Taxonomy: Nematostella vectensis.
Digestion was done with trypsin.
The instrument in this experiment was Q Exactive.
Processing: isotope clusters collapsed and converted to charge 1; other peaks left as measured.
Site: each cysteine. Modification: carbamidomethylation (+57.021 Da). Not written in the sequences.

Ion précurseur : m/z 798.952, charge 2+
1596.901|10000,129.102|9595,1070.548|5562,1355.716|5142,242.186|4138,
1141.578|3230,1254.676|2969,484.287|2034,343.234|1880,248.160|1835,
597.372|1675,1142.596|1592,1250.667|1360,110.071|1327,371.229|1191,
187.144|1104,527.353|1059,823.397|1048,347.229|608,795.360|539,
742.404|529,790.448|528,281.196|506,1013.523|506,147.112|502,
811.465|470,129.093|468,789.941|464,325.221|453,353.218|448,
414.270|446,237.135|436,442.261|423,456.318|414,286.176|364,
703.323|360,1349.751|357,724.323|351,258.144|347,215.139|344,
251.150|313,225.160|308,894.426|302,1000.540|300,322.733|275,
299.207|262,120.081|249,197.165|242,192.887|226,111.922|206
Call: LKTLAGSDVDIHVTK [secure, 99%]
Modified residues: none
Chemical formula: C70H121N19O23
Matched intensity: 87%
Cleavages seen: 12 of 14
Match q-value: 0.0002
Species: Nematostella vectensis
Order not fixed by the main ion series: S7-D8, V9-D10
Ions assigned:
110.071: H immonium
129.102: y1-H2O
147.112: y1
187.144: int TL-CO
215.139: int TL
225.160: b2-NH3
237.135: int HV
242.186: b2
248.160: y2
251.150: int IH
286.176: int TLA
325.221: b3-H2O
343.234: b3
347.229: y3
414.270: int KTLA
456.318: b4
484.287: y4
527.353: b5
597.372: y5
742.404: y14^2
789.941: precursor-H2O^2
790.448: precursor-NH3^2
811.465: y7
1000.540: b10
1013.523: y9
1070.548: y10
1141.578: y11
1250.667: b12
1254.676: y12
1349.751: b13
1355.716: y13
1596.901: precursor